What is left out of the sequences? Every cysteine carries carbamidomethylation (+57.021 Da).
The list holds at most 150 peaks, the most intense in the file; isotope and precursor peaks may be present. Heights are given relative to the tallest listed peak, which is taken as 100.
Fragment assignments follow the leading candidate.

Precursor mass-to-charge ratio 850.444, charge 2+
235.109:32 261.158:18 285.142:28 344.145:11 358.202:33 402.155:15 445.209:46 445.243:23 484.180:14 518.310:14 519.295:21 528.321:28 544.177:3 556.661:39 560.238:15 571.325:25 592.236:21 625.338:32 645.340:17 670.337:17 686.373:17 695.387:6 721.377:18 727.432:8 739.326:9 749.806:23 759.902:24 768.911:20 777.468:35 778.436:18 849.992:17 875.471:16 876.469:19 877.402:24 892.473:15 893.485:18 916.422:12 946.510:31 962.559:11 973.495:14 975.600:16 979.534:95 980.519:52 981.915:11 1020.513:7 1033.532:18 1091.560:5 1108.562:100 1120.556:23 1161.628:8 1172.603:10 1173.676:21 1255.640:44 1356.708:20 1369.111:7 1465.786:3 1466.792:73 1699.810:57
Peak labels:
- 777.468: y6
- 892.473: y7 +D
- 979.534: y8 +S
- 1108.562: y9 +E
- 1255.640: y10 +F
- 1465.786: y12 +PI
- 768.911: y13 2+ +A
- 235.109: b2 +YA
- 445.243: b4 +PI
- 875.471: y7-NH3
- 1091.560: y9-NH3
- 759.902: y13-H2O 2+
Top hit: YAPIFESDFIQITR
Probability: 99%
Formula: C80H118N18O23; Calculated monoisotopic mass: 1698.8617 Da; Intensity explained: 30%; Bonds covered: 7 of 13; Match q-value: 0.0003; Protein match: Golgi associated RAB2 interactor family member 4 (Garin4, B7XG49); Taxon: Mus musculus; Observed mass: 1698.873 Da; Order taken from the database: P3-I4, F9-R14

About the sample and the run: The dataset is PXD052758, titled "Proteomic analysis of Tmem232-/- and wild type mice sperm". organism=Mus musculus. The protein sample was treated with trypsin for digestion. Data acquired on timsTOF Pro. Processing: isotope clusters collapsed and converted to charge 1; other peaks left as measured.